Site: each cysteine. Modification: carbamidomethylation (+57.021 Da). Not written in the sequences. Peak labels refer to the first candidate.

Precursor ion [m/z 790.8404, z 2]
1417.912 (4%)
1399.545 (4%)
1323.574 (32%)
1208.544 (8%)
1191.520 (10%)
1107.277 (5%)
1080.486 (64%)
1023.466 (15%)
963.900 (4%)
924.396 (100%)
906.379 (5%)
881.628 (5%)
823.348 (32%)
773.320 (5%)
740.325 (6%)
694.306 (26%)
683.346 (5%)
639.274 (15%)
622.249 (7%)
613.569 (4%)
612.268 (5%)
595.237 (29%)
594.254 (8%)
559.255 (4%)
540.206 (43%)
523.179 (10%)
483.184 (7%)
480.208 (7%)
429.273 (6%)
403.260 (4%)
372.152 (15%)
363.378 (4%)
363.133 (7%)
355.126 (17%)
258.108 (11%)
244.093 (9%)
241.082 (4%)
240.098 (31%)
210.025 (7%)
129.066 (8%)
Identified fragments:
240.098 → b2-H2O
241.082 → b2-NH3
244.093 → int QD
258.108 → b2
355.126 → b3-H2O
372.152 → int QDQ
480.208 → y3
483.184 → b4-H2O
540.206 → b5-H2O
595.237 → y4
639.274 → b6-H2O
694.306 → y5
740.325 → b7-H2O
823.348 → y6
906.379 → y7-H2O
924.396 → y7
1023.466 → y8
1080.486 → y9
1191.520 → y10-NH3
1208.544 → y10
1323.574 → y11
Interpretation: EQDQGVTEVDW[+31.9898]DK [0.90]
Chemical formula: C65H97N17O29; Theoretical neutral mass: 1579.6638 Da; Share of listed intensity explained: 82%; Cleavages seen: 9 of 12; Observed mass: 1579.666 Da; Residues the ladder does not order: E1-Q2, W11-K13

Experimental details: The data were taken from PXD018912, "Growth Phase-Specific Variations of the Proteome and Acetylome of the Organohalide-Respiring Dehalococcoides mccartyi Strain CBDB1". The sample was sourced from Dehalococcoides mccartyi CBDB1. Sample conditions: strain: CBDB1; material: cells; medium: carbonate-buffered synthetic medium with acetate, hydrogen and 1,2,3-trichlorobenzene. The proteins had been digested by trypsin.